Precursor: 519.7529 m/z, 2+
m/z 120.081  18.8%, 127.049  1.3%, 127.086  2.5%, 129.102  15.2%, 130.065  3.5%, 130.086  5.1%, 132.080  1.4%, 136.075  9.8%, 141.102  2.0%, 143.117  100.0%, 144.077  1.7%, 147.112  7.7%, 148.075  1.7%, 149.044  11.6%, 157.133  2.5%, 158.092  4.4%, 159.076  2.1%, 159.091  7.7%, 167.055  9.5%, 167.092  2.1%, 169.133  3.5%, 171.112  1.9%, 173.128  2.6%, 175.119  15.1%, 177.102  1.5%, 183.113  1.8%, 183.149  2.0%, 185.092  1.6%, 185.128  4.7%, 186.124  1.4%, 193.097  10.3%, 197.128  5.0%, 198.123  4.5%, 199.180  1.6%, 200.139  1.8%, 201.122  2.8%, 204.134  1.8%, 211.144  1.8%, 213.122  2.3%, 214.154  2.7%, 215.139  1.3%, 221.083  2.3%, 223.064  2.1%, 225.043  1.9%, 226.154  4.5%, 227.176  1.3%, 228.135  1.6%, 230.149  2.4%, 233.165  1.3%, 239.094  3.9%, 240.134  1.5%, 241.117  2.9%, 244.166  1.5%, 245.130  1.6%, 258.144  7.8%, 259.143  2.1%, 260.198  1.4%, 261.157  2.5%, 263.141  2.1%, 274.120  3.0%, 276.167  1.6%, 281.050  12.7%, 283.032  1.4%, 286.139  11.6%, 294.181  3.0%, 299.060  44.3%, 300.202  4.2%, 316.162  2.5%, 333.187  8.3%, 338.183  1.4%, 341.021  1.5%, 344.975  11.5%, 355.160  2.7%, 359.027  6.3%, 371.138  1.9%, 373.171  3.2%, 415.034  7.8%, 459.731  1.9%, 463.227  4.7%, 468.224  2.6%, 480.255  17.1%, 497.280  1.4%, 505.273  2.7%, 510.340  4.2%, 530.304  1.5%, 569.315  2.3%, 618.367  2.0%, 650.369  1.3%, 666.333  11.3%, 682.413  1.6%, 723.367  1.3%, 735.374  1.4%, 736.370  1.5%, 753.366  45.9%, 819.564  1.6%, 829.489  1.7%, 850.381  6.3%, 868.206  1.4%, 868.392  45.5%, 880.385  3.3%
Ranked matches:
1. [Carbamidomethyl]-IDSWFGTR (confidence 85%)
Monoisotopic mass: 1037.4930 Da
Precursor error: -1.7 ppm
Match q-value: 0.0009
Observed mass: 1037.491 Da
Stretches of unproven order: none
Identified fragments:
immonium F: 120.081
a1: 143.117
y1-NH3: 158.092
internal GT: 159.076
immonium W: 159.091
b1: 171.112
y1: 175.119
a2: 258.144
internal SW: 274.120
y2: 276.167
b2: 286.139
y3-NH3: 316.162
y3: 333.187
b3-H2O: 355.160
b3: 373.171
y4-NH3: 463.227
y4: 480.255
y5: 666.333
y6: 753.366
y7-H2O: 850.381
y7: 868.392

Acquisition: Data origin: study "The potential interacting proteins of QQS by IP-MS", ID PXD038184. The sample derives from Arabidopsis thaliana. Conditions of this sample: material: anthers; time: flower stage 12-15; extract: immunoprecipitate. Proteins were proteolysed with trypsin. Tandem mass spectra were obtained on LTQ by means of HCD fragmentation.